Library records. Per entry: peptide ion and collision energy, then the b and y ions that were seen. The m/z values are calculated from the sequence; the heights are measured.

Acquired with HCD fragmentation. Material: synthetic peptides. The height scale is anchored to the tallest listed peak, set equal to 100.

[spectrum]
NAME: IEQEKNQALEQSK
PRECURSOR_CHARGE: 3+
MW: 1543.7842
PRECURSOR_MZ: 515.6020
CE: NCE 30
#peak_mz	INTENSITY (%)	assignment
147.11	7	y1
234.14	15	y2
243.13	5	b2
302.67	7	y5^2
314.67	3	b5^2
362.20	16	y3
371.19	4	b3
371.69	20	b6^2
402.22	1	y7^2
435.72	23	b7^2
459.24	2	y8^2
471.24	5	b8^2
491.25	58	y4
604.33	100	y5
628.33	21	b5
651.84	2	y11^2
675.37	67	y6
742.37	21	b6
803.43	7	y7
870.43	13	b7
917.47	2	y8
941.47	7	b8

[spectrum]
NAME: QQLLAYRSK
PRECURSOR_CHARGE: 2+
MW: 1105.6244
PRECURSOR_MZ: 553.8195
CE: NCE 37
#peak_mz	INTENSITY (%)	assignment
147.11	16	y1
234.14	7	y2
257.12	15	b2
312.68	3	y5^2
369.22	3	y6^2
370.21	9	b3
390.25	8	y3
425.76	3	y7^2
480.77	27	b8^2
553.31	49	y4
624.35	100	y5
737.43	79	y6
850.51	76	y7
978.57	7	y8

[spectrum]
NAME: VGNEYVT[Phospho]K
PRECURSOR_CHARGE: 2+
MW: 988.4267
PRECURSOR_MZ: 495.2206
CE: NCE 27
#peak_mz	INTENSITY (%)	assignment
136.07	2	immonium Y
147.11	7	y1
157.10	44	b2
271.14	16	b3
328.13	8	y2
400.18	10	b4
417.18	6	y6^2
427.20	8	y3
563.25	9	b5
590.26	30	y4
662.31	4	b6
719.30	8	y5
833.34	35	y6
890.37	100	y7

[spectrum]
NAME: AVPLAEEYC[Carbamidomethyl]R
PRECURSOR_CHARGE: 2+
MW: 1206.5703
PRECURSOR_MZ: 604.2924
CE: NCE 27
#peak_mz	INTENSITY (%)	assignment
171.11	3	b2
498.21	3	y3
519.24	100	y8^2
627.26	4	y4
756.30	7	y5
827.34	25	y6
940.42	6	y7
1037.47	13	y8

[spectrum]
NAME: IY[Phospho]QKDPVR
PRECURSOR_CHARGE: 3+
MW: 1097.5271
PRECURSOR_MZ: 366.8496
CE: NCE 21
#peak_mz	INTENSITY (%)	assignment
175.12	5	y1
186.12	16	y3^2
243.64	6	y4^2
274.19	4	y2
307.14	2	b4^2
307.68	2	y5^2
357.12	9	b2
364.65	70	b5^2
371.24	72	y3
371.71	6	y6^2
485.18	6	b3
486.27	10	y4
493.23	100	y7^2
613.27	3	b4
614.36	3	y5
728.30	4	b5

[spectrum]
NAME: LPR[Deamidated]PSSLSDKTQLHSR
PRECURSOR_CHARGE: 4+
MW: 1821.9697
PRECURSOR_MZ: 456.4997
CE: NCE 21
#peak_mz	INTENSITY (%)	assignment
200.11	2	y3^2
211.14	8	b2
262.15	5	y2
290.50	5	y7^3
328.85	3	y8^3
357.86	14	y9^3
368.23	11	b3
371.20	5	y6^2
395.55	11	y10^3
399.21	9	y3
420.23	1	b8^2
424.56	3	y11^3
435.25	10	y7^2
485.92	69	y13^3
492.76	16	y8^2
512.29	5	y4
521.28	4	b14^3
536.28	100	y9^2
538.28	20	y14^3
552.31	3	b5
570.64	43	y15^3
592.82	11	y10^2
636.34	7	y11^2
639.35	26	b6
640.35	8	y5
656.35	4	b12^2
679.85	4	y12^2
728.38	10	y13^2
741.40	1	y6
752.43	4	b7